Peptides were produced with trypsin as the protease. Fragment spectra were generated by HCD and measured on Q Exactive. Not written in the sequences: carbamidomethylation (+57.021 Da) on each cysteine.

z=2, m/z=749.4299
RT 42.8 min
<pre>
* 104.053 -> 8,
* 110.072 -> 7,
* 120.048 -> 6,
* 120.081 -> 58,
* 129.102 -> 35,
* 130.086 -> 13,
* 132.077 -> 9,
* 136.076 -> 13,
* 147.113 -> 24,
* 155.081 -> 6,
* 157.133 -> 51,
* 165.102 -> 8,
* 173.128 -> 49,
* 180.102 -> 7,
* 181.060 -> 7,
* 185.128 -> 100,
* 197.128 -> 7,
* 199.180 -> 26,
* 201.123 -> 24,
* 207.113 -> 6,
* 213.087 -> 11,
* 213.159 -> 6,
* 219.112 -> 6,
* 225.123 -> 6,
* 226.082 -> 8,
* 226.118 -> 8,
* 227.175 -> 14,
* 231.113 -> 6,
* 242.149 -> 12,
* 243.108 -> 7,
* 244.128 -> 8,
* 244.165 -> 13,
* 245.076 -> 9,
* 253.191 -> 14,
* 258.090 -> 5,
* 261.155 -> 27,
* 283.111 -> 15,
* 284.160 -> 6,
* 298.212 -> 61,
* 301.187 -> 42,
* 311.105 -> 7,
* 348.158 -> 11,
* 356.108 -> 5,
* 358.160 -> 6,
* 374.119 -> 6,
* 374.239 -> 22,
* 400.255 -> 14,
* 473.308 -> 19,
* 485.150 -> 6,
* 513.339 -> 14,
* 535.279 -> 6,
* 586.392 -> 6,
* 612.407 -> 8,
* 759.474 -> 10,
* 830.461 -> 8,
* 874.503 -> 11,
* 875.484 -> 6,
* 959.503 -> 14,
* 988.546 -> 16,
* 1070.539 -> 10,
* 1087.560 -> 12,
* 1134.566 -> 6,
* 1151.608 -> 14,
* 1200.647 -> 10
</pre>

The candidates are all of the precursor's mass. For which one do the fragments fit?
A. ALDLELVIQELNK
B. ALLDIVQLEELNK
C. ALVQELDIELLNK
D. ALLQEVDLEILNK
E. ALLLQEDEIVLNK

Candidate E, ALLLQEDEIVLNK. The b and y ions that match come to 4 for A, 6 for B, 4 for C, 6 for D and 11 for E.

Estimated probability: 0.99
Ion assignments:
| m/z | ion |
|---|---|
| 129.102 | y1-H2O |
| 130.086 | y1-NH3 |
| 147.113 | y1 |
| 157.133 | a2 |
| 185.128 | b2 |
| 244.128 | y2-NH3 |
| 261.155 | y2 |
| 298.212 | b3 |
| 356.108 | EDE-H2O internal |
| 358.160 | DEI internal |
| 374.119 | EDE internal |
| 374.239 | y3 |
| 473.308 | y4 |
| 535.279 | y9-H2O++ |
| 586.392 | y5 |
| 830.461 | y7 |
| 959.503 | y8 |
| 1070.539 | y9-NH3 |
| 1087.560 | y9 |
| 1200.647 | y10 |